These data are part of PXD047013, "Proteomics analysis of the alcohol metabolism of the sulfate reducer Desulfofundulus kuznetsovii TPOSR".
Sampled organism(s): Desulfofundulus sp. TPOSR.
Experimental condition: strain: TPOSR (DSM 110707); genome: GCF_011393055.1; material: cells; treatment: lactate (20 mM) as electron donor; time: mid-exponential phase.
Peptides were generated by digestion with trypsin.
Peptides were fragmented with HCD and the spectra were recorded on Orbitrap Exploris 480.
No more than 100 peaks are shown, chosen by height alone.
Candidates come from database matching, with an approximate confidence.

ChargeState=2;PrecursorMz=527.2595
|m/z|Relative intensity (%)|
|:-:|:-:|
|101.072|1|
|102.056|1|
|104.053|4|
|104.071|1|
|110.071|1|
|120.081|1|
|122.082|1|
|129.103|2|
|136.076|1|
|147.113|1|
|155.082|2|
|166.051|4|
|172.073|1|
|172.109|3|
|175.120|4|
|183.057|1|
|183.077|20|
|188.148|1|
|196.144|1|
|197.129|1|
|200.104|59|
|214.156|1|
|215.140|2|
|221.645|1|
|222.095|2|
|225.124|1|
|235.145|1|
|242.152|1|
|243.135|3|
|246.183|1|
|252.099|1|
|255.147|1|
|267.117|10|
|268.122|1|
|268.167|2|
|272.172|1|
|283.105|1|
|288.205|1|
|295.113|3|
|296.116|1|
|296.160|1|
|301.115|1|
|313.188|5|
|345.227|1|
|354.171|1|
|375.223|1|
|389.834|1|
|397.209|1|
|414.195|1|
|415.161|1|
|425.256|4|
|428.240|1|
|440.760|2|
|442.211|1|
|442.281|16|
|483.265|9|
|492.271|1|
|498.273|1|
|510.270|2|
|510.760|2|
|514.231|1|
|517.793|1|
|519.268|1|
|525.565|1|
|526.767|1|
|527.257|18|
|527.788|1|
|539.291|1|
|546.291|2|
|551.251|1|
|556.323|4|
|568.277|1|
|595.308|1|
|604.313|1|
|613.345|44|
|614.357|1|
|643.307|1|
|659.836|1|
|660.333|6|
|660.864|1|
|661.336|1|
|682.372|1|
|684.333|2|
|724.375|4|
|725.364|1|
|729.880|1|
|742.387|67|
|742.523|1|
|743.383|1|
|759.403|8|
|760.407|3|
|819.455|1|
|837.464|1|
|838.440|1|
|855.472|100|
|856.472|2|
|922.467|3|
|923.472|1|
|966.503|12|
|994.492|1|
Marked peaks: 527.257 = p++, 267.117 = a_2, 759.403 = y_7, 660.333 = y_6, 104.053 = Imm-M, 922.467 = y_8, 295.113 = b_2, 760.407 = y_7 M+1, 546.291 = y_5, 129.103 = y_1-H2O, 136.076 = Imm-Y, 661.336 = y_6 M+1, 923.472 = y_8 M+1, 268.122 = a_2 M+1, 301.115 = internal GNE, 246.183 = y_2, 102.056 = Imm-E, 643.307 = y_6-NH3, 415.161 = internal NGNE, 147.113 = y_1, 283.105 = internal GNE-H2O, 296.116 = b_2 M+1, 375.223 = y_3
Best hit: MYVNGNEVK
Certainty: 0.98
Modified residues: none
Formula: C45H72N12O15S
Monoisotopic mass: 1052.4961 Da
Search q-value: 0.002
Protein match: Rhodanese-related sulfurtransferase (SAMN02745219_00175, A0A1M6AJZ1)
Location: 30-38
Neutral mass: 1052.504 Da
Order not shown by the fragments: G5-N6
Probable second peptide in the scan: AQIEGNPGLR, charge 2, m/z 527.79; its peaks: 175.120 = y_1, 200.104 = b_2, 288.205 = y_2, 313.188 = b_3, 345.227 = y_3, 442.281 = y_4, 556.323 = y_5, 613.345 = y_6, 742.387 = y_7, 855.472 = y_8